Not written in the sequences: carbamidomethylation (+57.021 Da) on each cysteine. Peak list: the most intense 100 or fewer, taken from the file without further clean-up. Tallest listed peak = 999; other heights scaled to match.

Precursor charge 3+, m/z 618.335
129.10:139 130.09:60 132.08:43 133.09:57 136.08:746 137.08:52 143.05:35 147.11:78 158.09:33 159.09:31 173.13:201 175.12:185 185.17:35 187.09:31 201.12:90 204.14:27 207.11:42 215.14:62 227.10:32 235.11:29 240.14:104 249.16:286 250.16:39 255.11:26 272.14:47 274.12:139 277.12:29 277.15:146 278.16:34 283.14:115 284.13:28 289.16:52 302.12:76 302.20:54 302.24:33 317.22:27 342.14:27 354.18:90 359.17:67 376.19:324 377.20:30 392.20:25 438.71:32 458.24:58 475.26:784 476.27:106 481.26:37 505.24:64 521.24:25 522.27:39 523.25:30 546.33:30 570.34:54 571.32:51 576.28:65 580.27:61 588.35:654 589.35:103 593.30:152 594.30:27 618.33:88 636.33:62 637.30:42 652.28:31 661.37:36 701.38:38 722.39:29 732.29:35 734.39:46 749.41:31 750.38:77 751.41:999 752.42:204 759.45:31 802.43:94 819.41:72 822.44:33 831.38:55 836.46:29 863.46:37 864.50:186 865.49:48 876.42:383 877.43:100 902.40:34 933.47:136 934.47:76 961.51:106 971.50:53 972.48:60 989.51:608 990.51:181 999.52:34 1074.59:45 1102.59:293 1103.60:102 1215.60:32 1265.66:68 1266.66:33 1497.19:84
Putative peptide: [Gln->pyro-Glu]-QKPGQAPEGLIYLVSNR
ID confidence: 0.99
Modified residues: cyclisation to pyroglutamate on the N-terminus; Chemical formula: C83H133N23O25; Matched intensity: 75%; Bond coverage: 12 of 16; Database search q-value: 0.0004; From protein: Ig-like domain-containing protein (A0A452TSE4); Neutral mass: 1851.983 Da
Marked peaks:
y6	751.41
y4	475.26
imm(Y)	136.08
y5	588.35
b10	989.51
b9	876.42
y3	376.19
b11	1102.59
int IY-CO	249.16
y6 iso1	752.42
y7	864.50
y1	175.12
b10 iso1	990.51
b6	593.30
int IY	277.15
int PGQ	283.14
y4 iso1	476.27
a10	961.51
b2	240.14
y5 iso1	589.35
b11 iso1	1103.60
b9 iso1	877.43
int PGQA	354.18
b8	819.41
b12	1265.66
y3-NH3	359.17
b6-NH3	576.28
b5-NH3	505.24
int PGQAPE	580.27
b10-NH3	972.48
y4-NH3	458.24
y5-H2O	570.34
b10-H2O	971.50
y2	289.16
imm(Y) iso1	137.08
y5-NH3	571.32
y2-NH3	272.14
y6-NH3	734.39
int IY-CO iso1	250.16
b5	522.27
int IY iso1	278.16
y1-NH3	158.09
b12 iso1	1266.66
int PE	227.10
b9++	438.71
y3 iso1	377.20
int PEG	284.13
b6 iso1	594.30

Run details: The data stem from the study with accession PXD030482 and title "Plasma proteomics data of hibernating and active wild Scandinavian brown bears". This sample is of Ursus arctos arctos origin. The sample: material: blood plasma (EDTA); extract: 50K MWCO filter permeate. The peptides result from digestion with trypsin. Spectra were acquired by HCD fragmentation; the instrument was Q Exactive HF.